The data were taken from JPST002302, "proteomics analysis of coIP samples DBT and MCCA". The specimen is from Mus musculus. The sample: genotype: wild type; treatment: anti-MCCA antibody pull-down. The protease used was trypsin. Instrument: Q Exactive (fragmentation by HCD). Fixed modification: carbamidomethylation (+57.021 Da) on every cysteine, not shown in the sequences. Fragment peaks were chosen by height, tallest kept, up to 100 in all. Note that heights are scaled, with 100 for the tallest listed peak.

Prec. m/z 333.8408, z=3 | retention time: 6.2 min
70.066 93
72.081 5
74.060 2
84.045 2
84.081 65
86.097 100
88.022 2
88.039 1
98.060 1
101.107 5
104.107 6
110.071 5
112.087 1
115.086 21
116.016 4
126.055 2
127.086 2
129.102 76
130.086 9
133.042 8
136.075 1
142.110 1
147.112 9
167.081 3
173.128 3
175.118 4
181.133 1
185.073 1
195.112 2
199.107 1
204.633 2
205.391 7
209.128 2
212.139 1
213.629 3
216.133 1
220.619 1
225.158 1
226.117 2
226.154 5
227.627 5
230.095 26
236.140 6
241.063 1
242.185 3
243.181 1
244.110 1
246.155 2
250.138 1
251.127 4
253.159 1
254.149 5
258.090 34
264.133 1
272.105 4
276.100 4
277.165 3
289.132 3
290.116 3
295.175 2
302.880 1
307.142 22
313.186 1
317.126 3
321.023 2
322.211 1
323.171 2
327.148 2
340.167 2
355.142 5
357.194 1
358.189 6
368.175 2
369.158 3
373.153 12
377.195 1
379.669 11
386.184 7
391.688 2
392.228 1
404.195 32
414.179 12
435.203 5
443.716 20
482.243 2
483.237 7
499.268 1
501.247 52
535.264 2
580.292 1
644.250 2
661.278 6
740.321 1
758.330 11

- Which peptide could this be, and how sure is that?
  IKPCPPCK, near certain

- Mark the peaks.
  immonium P = 70.066, y1 2+ = 74.060, immonium K-NH3 = 84.081, immonium L/I = 86.097, immonium K = 101.107, y1-H2O = 129.102, y1-NH3 = 130.086, immonium C(cam) = 133.042, y1 = 147.112, internal PP = 195.112, b2-NH3 = 225.158, internal KP = 226.154, internal PC-CO = 230.095, b2 = 242.185, b4 2+ = 250.138, y4 2+ = 251.127, internal PC = 258.090, y2-H2O = 289.132, y2-NH3 = 290.116, y2 = 307.142, b3-NH3 = 322.211, internal PCP = 355.142, y6 2+ = 379.669, y3-H2O = 386.184, y3 = 404.195, y7-NH3 2+ = 435.203, y7 2+ = 443.716, b4-NH3 = 482.243, y4-H2O = 483.237, b4 = 499.268, y4 = 501.247, y5-NH3 = 644.250, y5 = 661.278, y6 = 758.330